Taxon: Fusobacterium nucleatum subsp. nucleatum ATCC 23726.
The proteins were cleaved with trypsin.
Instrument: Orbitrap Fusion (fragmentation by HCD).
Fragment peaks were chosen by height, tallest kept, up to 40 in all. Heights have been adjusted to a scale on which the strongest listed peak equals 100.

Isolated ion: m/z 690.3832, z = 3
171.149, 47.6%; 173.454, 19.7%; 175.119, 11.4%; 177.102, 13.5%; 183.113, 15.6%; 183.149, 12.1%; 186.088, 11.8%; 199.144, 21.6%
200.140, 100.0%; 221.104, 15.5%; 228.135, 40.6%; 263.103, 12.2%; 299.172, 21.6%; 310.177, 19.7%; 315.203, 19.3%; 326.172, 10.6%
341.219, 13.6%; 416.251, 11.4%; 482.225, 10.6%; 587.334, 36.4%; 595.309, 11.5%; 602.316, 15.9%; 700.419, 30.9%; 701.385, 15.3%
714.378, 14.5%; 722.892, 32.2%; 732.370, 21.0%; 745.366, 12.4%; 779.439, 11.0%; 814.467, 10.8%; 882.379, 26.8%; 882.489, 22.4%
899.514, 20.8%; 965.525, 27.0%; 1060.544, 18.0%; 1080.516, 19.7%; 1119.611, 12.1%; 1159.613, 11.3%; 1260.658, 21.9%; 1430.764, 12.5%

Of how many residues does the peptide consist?
Number of residues: 19.

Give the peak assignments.
310.18 is y2 +YK; 482.23 is y4 +GD; 595.31 is y5 +I; 732.37 is y6 +H; 1060.54 is y9 +NTL; 1159.61 is y10 +V; 1260.66 is y11 +T; 1430.76 is y13 +GI; 228.14 is b2 +NI; 341.22 is b3 +L; 814.47 is b16-NH3²⁺; 200.14 is a2; 299.17 is int LAN

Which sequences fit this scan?
NILANLGITVNTLHIGDYK
ID confidence: confident
Likely also present: ASEVVLEAGALDVLVADTPAK, 3+, precursor 690.05. Ions: 315.20 is y3; 416.25 is y4; 602.32 is y6; 701.39 is y7